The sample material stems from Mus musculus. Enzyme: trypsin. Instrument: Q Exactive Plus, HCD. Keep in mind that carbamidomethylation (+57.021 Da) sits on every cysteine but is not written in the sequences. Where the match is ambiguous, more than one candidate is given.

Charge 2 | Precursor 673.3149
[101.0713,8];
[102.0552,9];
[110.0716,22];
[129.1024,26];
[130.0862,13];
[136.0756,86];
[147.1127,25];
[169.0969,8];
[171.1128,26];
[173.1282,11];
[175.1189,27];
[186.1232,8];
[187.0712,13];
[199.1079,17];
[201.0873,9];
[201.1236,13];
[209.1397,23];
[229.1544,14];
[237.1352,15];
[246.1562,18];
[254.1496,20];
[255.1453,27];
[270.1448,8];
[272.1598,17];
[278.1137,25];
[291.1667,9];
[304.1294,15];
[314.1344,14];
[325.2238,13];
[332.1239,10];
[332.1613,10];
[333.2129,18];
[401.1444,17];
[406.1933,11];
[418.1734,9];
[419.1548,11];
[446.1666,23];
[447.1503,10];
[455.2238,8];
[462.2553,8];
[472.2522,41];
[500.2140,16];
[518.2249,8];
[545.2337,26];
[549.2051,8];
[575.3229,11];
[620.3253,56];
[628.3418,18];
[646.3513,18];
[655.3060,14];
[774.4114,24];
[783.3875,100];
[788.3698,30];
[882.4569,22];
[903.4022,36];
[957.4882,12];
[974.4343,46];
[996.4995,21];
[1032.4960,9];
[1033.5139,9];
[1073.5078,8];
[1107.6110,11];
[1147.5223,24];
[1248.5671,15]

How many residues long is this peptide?
It has 12 residues.

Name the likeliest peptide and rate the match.
EGYNVYGTESVK
Conf.: 0.99
Runners-up: none in contention

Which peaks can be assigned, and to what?
y1 = 147.1127, y3 = 333.2129, y4 = 462.2553, y6 = 620.3253, y7 = 783.3875, y8 = 882.4569, y9 = 996.4995, b2 = 187.0712, y1-H2O = 129.1024, y1-NH3 = 130.0862, y2-NH3 = 229.1544, b3-H2O = 332.1239, b4-H2O = 446.1666, b4-NH3 = 447.1503, b5-H2O = 545.2337, a1 = 102.0552, Y immonium = 136.0756
Apparently also in the isolation window: LGTVADCGVPEAR (2+, m/z 672.83): b2 = 171.1128, y1 = 175.1189, y2 = 246.1562, b3 = 272.1598, y4 = 472.2522, y6 = 628.3418, y7 = 788.3698, y8 = 903.4022, y9 = 974.4343, y10 = 1073.5078